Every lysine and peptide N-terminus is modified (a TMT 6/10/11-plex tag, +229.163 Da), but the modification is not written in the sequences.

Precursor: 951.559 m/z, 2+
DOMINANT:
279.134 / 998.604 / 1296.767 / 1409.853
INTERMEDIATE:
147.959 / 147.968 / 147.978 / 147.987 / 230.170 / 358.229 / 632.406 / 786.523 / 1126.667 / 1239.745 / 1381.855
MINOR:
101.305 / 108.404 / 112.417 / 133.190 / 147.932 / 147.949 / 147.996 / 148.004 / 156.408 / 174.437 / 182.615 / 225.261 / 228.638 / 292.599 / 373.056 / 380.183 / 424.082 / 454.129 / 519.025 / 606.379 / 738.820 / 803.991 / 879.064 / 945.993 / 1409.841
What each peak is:
ion	m/z
y2+ +PY	279.134
y3+ +T	380.183
b2+ +AG	358.229
b4+ +AK	786.523
b6+ +PD	998.604
b7+ +Q	1126.667
b8+ +I	1239.745
b9+ +G	1296.767
b10+ +I	1409.853
a10+	1381.855
tag ion	230.170
Likeliest peptide: AGAKPDQIGIITPY - 0.99
Calculated monoisotopic mass: 1901.1028 Da; Backbone bonds with an ion: 9 of 13; Organism: Canis lupus; Order not fixed by the main ion series: A1-G2, A3-K4, P5-D6, P13-Y14

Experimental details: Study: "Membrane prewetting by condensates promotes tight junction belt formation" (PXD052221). Origin (species): Canis lupus familiaris. Sample conditions: strain: MDCK-II. Protease used: trypsin. Measured on Orbitrap Fusion Lumos.